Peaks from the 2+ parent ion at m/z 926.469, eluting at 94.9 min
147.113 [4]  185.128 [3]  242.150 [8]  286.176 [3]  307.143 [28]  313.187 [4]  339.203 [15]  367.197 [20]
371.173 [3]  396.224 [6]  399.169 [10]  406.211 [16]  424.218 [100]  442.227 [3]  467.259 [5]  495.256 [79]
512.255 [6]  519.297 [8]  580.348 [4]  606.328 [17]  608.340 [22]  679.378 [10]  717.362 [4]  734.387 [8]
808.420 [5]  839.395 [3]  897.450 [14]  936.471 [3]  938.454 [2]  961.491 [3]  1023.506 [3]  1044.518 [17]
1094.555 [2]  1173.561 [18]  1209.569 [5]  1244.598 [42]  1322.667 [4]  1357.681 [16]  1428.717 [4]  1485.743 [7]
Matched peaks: y(1) = 147.113, y(2) = 307.143, y(3) = 406.211, y(4) = 519.297, y(5) = 606.328, y(6) = 734.387, y(7) = 897.450, y(8) = 1044.518, y(9) = 1173.561, y(10) = 1244.598, y(11) = 1357.681, y(12) = 1428.717, y(13) = 1485.743, b(4) = 367.197, b(5) = 424.218, b(6) = 495.256, b(7) = 608.340, b(8) = 679.378, b(9) = 808.420, y(6)-NH3 = 717.362, b(10)-NH3 = 938.454, a(4) = 339.203, a(5) = 396.224, a(6) = 467.259, a(7) = 580.348, AL internal = 185.128, ALG internal = 242.150, AALG internal = 313.187
Likeliest peptide: (-17.03)-QAALGAIAEFYQSLVC(+57.02)K
Posterior probability: 99%
Formula: C84H130N20O25S
Protein's organism: Psylliodes chrysocephalus
Residues the ladder does not order: Q1-L4

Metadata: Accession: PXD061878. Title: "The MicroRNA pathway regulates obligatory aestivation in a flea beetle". Sample source (organism): Psylliodes chrysocephalus. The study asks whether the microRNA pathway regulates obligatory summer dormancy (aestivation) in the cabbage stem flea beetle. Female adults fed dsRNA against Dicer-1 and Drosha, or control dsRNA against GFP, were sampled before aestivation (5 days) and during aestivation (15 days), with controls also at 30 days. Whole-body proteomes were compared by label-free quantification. Experimental condition: material: whole body, adult females (pool of 4). The digesting enzyme was trypsin. Spectra from Q Exactive, fragmentation method HCD.